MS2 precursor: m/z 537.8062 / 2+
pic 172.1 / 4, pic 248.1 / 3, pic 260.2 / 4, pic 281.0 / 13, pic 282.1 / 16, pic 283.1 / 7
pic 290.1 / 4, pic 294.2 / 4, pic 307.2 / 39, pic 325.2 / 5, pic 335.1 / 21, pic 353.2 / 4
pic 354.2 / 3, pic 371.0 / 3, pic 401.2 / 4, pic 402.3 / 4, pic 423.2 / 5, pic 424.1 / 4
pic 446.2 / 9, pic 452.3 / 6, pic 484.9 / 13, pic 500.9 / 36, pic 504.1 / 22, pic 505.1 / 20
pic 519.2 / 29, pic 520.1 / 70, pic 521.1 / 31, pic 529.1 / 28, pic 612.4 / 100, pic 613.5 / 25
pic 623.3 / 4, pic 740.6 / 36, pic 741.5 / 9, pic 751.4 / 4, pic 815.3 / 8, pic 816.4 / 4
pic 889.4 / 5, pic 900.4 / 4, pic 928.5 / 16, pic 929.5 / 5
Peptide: [+57.0215]-NYKPLINR
Conf.: 80%
Measured neutral mass: 1073.598 Da
Peak labels: y5 at 612.4, y6 at 740.6, y6^2 at 371.0, y7^2 at 452.3, b1 at 172.1, b2 at 335.1, b7 at 900.4, b3-NH3 at 446.2, a2 at 307.2, prec-H2O^2 at 529.1, y5 13C at 613.5, y6 13C at 741.5

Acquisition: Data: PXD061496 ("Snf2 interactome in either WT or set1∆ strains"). Sample source (organism): Saccharomyces cerevisiae. The protease here was trypsin. The spectra were recorded on Orbitrap Fusion. MS2 resolution: low (0.5 m/z tolerance).